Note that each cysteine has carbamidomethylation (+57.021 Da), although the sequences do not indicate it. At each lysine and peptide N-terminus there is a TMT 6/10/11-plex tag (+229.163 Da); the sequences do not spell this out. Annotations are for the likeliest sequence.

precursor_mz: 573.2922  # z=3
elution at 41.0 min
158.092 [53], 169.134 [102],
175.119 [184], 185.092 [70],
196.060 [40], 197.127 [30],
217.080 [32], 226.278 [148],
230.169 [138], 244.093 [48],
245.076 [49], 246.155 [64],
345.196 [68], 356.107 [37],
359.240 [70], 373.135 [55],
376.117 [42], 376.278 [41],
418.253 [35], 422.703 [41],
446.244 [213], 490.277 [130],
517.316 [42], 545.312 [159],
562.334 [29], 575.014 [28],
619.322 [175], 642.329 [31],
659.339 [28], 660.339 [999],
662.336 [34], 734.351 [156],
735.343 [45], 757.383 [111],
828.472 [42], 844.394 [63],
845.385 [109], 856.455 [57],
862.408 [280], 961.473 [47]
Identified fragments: y1 at 175.119 | y2 at 246.155 | y3 at 359.240 | y4 at 490.277 | y5 at 619.322 | y6 at 734.351 | y7 at 862.408 | y8 at 961.473 | b1 at 345.196 | b2 at 446.244 | b3 at 545.312 | b4 at 660.339 | b5 at 757.383 | b6 at 856.455 | y1-17 at 158.092 | y7-18 at 844.394 | y7-17 at 845.385 | y7-18(2+) at 422.703 | b4-18 at 642.329 | a2 at 418.253 | a3 at 517.316 | internal-PV-28 at 169.134 | internal-PV at 197.127 | internal-DE-28 at 217.080 | internal-QD at 244.093 | internal-DE at 245.076 | internal-QDE at 373.135 | internal-DEM at 376.117 | intact tag at 230.169
Leading candidate: DTVDPVQDEMLAR (confidence 99%)
Mods: only the fixed ones | Formula: C69[13C]4H121N18[15N]O26S | Theoretical neutral mass: 1716.8555 Da | Precursor mass error: -0.4 ppm | Backbone bonds with an ion: 12 of 12 | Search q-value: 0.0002 | Measured neutral mass: 1716.855 Da | Order not fixed by the main ion series: none

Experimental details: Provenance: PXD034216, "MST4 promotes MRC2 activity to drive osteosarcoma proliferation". Organism(s): Homo sapiens. The study examines how the kinase MST4 drives osteosarcoma cell proliferation. SaOS-2 osteosarcoma cells overexpressing MST4 were compared with empty-vector control cells (three dish replicates each) by TMT-labelled quantitative proteomics, with follow-up PRM validation and siRNA knockdown of candidate proteins. Conditions of this sample: strain: SaOS-2; material: osteosarcoma cells; tmt mix: MST4 overexpression and empty vector control, three replicates each. The proteins underwent trypsin digestion. Run on Orbitrap Fusion, fragmented with HCD.